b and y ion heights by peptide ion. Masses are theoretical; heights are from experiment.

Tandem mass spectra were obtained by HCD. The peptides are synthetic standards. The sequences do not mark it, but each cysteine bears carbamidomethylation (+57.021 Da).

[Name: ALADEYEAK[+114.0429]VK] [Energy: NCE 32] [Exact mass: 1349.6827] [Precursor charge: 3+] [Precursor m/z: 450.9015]
          Peak m/z  RelativeIntensity              label
           559.356                100                 y4
           185.128                 65                 b2
           688.399                 58                 y5
           488.319                 53                 y3
           246.181                 41                 y2
           851.462                 31                 y6
           147.113                 28                 y1
           371.193                 11                 b4
           500.235                 10                 b5
           980.505                  9                 y7
           256.166                  7                 b3
          1095.532                  5                 y8
           426.235                  4              y6 2+
           663.298                  3                 b6
           280.182                  2              y4 2+
           548.269                  2              y8 2+

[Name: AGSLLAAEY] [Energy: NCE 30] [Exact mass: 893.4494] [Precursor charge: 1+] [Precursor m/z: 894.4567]
          Peak m/z  RelativeIntensity              label
           329.182                100                 b4
           442.266                 74                 b5
           513.303                 63                 b6
           216.098                 43                 b3
           584.340                 31                 b7
           311.124                 14                 y2
           382.161                 12                 y3
           713.383                  9                 b8
           182.081                  8                 y1

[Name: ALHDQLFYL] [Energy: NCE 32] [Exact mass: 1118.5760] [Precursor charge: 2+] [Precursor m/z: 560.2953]
          Peak m/z  RelativeIntensity              label
           678.357                100                 b6
           825.425                 74                 b7
           295.165                 60                 y2
           565.273                 48                 b5
           132.102                 34                 y1
           283.140                 15              b5 2+
           437.214                 15                 b4
           322.187                 13                 b3
           988.489                 12                 b8
           339.682                  3              b6 2+
           413.216                  1              b7 2+